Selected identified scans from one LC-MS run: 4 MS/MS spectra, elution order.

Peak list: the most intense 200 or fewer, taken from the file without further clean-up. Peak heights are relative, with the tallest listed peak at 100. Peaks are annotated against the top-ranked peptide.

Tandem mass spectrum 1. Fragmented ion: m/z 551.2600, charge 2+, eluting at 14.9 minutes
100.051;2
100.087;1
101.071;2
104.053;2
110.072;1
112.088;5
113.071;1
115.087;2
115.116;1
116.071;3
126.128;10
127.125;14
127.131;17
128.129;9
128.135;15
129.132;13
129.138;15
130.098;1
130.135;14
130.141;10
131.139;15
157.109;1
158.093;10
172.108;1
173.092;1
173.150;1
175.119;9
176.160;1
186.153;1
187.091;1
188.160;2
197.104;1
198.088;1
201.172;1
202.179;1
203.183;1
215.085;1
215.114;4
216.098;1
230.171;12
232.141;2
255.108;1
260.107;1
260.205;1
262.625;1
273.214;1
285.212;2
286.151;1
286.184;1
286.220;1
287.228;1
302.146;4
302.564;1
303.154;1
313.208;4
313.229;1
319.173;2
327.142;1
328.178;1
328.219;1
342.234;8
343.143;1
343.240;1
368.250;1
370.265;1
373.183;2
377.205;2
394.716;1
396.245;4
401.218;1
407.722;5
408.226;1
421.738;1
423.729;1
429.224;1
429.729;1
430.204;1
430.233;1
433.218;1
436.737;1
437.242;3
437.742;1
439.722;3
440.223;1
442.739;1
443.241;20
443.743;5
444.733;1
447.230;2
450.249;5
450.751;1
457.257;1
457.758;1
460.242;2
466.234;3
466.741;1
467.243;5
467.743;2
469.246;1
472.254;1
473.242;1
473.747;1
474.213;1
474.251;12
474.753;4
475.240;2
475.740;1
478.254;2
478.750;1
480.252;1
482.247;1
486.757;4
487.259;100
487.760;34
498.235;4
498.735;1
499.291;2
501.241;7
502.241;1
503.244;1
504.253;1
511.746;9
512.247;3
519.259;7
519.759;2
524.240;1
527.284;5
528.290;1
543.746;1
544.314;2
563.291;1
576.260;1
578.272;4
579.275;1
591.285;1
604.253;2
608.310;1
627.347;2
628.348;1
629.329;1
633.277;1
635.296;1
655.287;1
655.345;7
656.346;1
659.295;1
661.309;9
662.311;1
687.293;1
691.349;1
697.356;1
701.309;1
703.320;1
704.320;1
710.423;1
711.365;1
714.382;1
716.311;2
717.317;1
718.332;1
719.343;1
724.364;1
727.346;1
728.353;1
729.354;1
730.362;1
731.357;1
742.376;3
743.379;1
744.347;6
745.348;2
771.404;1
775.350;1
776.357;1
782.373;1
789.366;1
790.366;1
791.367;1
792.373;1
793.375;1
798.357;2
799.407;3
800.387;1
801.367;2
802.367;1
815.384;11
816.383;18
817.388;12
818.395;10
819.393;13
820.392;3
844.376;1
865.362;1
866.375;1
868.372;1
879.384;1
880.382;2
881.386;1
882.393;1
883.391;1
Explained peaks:
175.12,y1 +R
232.14,y2 +G
319.17,y3 +S
447.23,y4 +Q
578.27,y5 +M
377.21,b1 +(+229.16)-M(+15.99)
524.24,b2 +M(+15.99)
655.29,b3 +M
157.11,y1-H2O
158.09,y1-NH3
215.11,y2-NH3
302.15,y3-NH3
429.22,y4-H2O
430.20,y4-NH3
661.31,y6-CH4SO
460.24,b2-CH4SO
591.29,b3-CH4SO
719.34,b4-CH4SO
519.26,precursor-CH4SO(2+)
101.07,imm Q
104.05,imm M
112.09,imm R-NH3
230.17,whole tag
126.13,reporter
127.13,reporter
127.13,reporter
128.13,reporter
128.14,reporter
129.13,reporter
129.14,reporter
130.14,reporter
130.14,reporter
131.14,reporter
519.76,precursor-CH4SO(2+) 13C
579.28,y5 13C
662.31,y6-CH4SO 13C
Possible identities:
1. (+229.16)-M(+15.99)M(+15.99)MQSGR (prob. 0.85)
Precursor error: +6.8 ppm; Explained intensity: 33%; Bond coverage: 6 of 6

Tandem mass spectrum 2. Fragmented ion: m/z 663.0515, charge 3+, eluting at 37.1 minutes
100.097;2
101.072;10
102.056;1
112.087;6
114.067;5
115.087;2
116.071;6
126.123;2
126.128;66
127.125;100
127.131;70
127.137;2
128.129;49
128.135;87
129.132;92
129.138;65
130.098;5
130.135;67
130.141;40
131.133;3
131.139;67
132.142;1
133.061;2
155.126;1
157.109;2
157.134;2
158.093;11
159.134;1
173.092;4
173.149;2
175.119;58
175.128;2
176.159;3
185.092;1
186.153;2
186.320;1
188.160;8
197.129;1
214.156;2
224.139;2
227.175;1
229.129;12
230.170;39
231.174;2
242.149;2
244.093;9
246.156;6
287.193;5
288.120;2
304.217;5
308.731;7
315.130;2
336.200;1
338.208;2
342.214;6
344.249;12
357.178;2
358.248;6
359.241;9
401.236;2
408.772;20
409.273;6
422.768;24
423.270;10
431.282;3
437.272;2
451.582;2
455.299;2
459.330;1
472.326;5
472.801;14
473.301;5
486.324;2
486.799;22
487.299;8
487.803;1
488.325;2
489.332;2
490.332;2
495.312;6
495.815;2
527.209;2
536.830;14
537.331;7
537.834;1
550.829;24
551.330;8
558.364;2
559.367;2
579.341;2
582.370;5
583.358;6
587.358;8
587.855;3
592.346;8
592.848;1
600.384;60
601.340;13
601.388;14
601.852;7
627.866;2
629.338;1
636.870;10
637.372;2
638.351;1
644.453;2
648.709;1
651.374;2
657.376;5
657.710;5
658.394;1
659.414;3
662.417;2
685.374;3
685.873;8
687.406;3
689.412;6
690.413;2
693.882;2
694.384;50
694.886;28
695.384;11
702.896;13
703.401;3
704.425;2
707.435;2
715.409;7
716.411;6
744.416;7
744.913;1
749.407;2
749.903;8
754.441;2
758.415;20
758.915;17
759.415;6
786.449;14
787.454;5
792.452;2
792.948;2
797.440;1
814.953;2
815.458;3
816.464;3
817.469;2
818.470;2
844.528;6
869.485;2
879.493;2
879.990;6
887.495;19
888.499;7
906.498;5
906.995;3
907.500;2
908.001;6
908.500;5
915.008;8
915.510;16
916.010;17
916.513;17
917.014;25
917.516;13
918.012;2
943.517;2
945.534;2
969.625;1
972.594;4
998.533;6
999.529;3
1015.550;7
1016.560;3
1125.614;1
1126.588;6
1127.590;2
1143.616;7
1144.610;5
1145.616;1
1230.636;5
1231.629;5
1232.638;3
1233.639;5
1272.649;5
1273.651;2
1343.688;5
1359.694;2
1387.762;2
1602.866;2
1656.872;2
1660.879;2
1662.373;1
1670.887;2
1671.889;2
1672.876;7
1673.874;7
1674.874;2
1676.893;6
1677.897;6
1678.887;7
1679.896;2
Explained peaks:
175.12,y1 +R
246.16,y2 +A
359.24,y3 +L
472.33,y4 +L
600.38,y5 +Q
715.41,y6 +D
786.45,y7 +A
887.50,y8 +T
1015.55,y9 +Q
1143.62,y10 +Q
1272.65,y11 +E
1343.69,y12 +A
287.19,b1 +(+229.16)-G
644.45,b2 +K(+229.16)
358.25,b3(2+) +A
844.53,b4 +E
422.77,b4(2+)
972.59,b5 +Q
486.80,b5(2+)
550.83,b6(2+) +Q
636.87,b8(2+) +TA
1387.76,b9 +D
694.38,b9(2+)
758.42,b10(2+) +Q
814.95,b11(2+) +L
157.11,y1-H2O
158.09,y1-NH3
229.13,y2-NH3
342.21,y3-NH3
455.30,y4-NH3
583.36,y5-NH3
869.49,y8-H2O
998.53,y9-NH3
1125.61,y10-H2O
1126.59,y10-NH3
592.35,b7-H2O(2+)
627.87,b8-H2O(2+)
685.37,b9-H2O(2+)
685.87,b9-NH3(2+)
749.41,b10-H2O(2+)
749.90,b10-NH3(2+)
657.38,precursor-NH3(3+)
173.09,int. TA
214.16,int. QL-CO
227.18,int. LL
242.15,int. QL
244.09,int. DQ
288.12,int. TAD
315.13,int. ADQ
357.18,int. DQL
101.07,imm Q
102.06,imm E
112.09,imm R-NH3
230.17,whole tag
126.12,reporter
126.13,reporter
127.13,reporter
127.13,reporter
127.14,reporter
128.13,reporter
128.14,reporter
129.13,reporter
129.14,reporter
130.14,reporter
130.14,reporter
131.13,reporter
131.14,reporter
132.14,reporter 13C
231.17,whole tag 13C
423.27,b4(2+) 13C
487.30,b5(2+) 13C
487.80,b5(2+) 13C2
551.33,b6(2+) 13C
592.85,b7-H2O(2+) 13C
601.39,y5 13C
637.37,b8(2+) 13C
657.71,precursor-NH3(3+) 13C
694.89,b9(2+) 13C
695.38,b9(2+) 13C2
716.41,y6 13C
758.92,b10(2+) 13C
759.42,b10(2+) 13C2
787.45,y7 13C
815.46,b11(2+) 13C
888.50,y8 13C
999.53,y9-NH3 13C
1016.56,y9 13C
1127.59,y10-NH3 13C
1144.61,y10 13C
1145.62,y10 13C2
1273.65,y11 13C
Possible identities:
1. (+229.16)-GK(+229.16)AEQQTADQLLAR (prob. 0.99)
Precursor error: +3.2 ppm; Explained intensity: 75%; Bond coverage: 13 of 13; Species: Mus musculus

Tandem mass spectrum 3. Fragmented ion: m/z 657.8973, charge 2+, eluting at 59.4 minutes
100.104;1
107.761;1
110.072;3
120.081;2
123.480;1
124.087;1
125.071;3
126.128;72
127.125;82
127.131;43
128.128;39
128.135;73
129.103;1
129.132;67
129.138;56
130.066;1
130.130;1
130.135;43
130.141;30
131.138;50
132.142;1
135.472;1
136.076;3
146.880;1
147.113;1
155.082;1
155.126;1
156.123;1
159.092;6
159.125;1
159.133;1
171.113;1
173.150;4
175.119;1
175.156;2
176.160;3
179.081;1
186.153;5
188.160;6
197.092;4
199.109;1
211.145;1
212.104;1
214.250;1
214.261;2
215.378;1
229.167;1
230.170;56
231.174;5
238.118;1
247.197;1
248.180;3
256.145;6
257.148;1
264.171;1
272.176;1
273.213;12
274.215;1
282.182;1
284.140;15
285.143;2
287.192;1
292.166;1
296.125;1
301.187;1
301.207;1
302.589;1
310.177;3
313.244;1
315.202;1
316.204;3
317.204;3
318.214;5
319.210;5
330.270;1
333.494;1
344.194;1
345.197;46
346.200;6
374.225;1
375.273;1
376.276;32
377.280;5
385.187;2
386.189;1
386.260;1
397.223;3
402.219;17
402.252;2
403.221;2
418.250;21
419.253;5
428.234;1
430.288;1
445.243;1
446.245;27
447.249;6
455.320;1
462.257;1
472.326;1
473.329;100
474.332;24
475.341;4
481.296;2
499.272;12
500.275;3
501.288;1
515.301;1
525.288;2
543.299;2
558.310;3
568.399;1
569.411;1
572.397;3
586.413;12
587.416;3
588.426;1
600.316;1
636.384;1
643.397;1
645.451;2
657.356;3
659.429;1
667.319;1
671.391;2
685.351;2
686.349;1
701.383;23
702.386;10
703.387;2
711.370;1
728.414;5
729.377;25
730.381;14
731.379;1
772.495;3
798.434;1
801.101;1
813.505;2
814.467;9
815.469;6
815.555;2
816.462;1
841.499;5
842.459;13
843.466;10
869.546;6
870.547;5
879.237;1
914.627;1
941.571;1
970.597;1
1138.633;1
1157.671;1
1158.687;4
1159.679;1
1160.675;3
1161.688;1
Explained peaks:
376.28,y1 +K(+229.16)
473.33,y2 +P
586.41,y3 +L
772.50,y4 +W
869.55,y5 +P
970.60,y6 +T
345.20,b1 +(+229.16)-D
446.25,b2 +T
543.30,b3 +P
729.38,b4 +W
842.46,b5 +L
455.32,y2-H2O
568.40,y3-H2O
428.23,b2-H2O
525.29,b3-H2O
711.37,b4-H2O
317.20,a1
418.25,a2
515.30,a3
701.38,a4
814.47,a5
171.11,int. TP-CO
199.11,int. TP
211.15,int. LP
256.15,int. PW-CO
284.14,int. PW
385.19,int. TPW
397.22,int. PWL
159.09,imm W
230.17,whole tag
126.13,reporter
127.13,reporter
127.13,reporter
128.13,reporter
128.14,reporter
129.13,reporter
129.14,reporter
130.13,reporter
130.14,reporter
130.14,reporter
131.14,reporter
132.14,reporter 13C
231.17,whole tag 13C
257.15,int. PW-CO 13C
285.14,int. PW 13C
346.20,b1 13C
377.28,y1 13C
386.19,int. TPW 13C
419.25,a2 13C
447.25,b2 13C
474.33,y2 13C
587.42,y3 13C
702.39,a4 13C
703.39,a4 13C2
730.38,b4 13C
731.38,b4 13C2
815.47,a5 13C
843.47,b5 13C
870.55,y5 13C
Possible identities:
1. (+229.16)-DTPWLPK(+229.16) (prob. 0.99)
Precursor error: +3.9 ppm; Explained intensity: 84%; Bond coverage: 6 of 6; Species: Mus musculus
Looks chimeric with: (+229.16)-GDVGLGLVK(+229.16), 2+, precursor 658.42. Ions: b2 402.22, y2 475.34, b3 501.29, b4 558.31, y3 588.43, y4 645.45, b5 671.39, b6 728.41, y6 815.56, b7 841.50, y7 914.63

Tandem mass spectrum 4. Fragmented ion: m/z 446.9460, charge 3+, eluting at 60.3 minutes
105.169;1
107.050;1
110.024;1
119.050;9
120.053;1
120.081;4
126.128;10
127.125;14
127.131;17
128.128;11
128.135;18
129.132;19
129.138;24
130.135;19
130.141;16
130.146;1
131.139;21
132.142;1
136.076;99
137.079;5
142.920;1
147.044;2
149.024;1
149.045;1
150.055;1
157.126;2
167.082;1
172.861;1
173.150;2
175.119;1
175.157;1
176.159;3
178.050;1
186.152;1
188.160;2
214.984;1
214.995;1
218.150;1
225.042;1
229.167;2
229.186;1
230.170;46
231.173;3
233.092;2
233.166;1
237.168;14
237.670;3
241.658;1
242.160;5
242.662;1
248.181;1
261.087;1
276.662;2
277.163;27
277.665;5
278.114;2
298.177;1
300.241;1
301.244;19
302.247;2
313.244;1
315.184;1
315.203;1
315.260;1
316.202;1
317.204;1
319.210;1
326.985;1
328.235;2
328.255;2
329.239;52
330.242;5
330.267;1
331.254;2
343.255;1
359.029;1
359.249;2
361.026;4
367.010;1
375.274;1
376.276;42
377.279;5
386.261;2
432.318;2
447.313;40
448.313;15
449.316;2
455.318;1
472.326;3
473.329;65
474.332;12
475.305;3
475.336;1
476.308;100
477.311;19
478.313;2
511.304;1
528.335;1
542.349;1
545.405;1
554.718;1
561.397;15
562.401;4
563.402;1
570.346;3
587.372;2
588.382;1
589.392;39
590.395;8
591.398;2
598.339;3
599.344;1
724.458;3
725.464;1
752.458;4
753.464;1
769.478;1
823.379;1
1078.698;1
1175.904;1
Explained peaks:
376.28,y1 +K(+229.16)
473.33,y2 +P
237.17,y2(2+)
587.37,y3 +N
329.24,b1 +(+229.16)-V
476.31,b2 +F
589.39,b3 +I
752.46,b4 +Y
359.25,y1-NH3
455.32,y2-H2O
570.35,y3-NH3
301.24,a1
561.40,a3
724.46,a4
278.11,int. YN
120.08,imm F
136.08,imm Y
230.17,whole tag
126.13,reporter
127.13,reporter
127.13,reporter
128.13,reporter
128.14,reporter
129.13,reporter
129.14,reporter
130.14,reporter
130.14,reporter
130.15,reporter
131.14,reporter
132.14,reporter 13C
137.08,imm Y 13C
231.17,whole tag 13C
237.67,y2(2+) 13C
302.25,a1 13C
330.24,b1 13C
377.28,y1 13C
474.33,y2 13C
475.34,y2 13C2
477.31,b2 13C
478.31,b2 13C2
562.40,a3 13C
563.40,a3 13C2
590.40,b3 13C
591.40,b3 13C2
725.46,a4 13C
753.46,b4 13C
Possible identities:
1. (+229.16)-VFIYNPK(+229.16) (prob. 0.99)
Precursor error: +3.6 ppm; Explained intensity: 81%; Bond coverage: 6 of 6; Species: Mus musculus

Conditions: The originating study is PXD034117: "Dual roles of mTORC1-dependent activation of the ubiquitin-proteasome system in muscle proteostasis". This one is from Mus musculus. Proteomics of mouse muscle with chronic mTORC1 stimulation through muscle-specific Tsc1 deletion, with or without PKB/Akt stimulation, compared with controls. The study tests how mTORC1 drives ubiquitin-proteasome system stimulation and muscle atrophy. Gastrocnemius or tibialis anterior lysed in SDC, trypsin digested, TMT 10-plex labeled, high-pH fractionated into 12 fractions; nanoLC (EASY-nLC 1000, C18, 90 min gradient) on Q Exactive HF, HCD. Recorded for this sample: material: skeletal muscle. The sample was digested using trypsin. Note that the instrument was Q Exactive HF.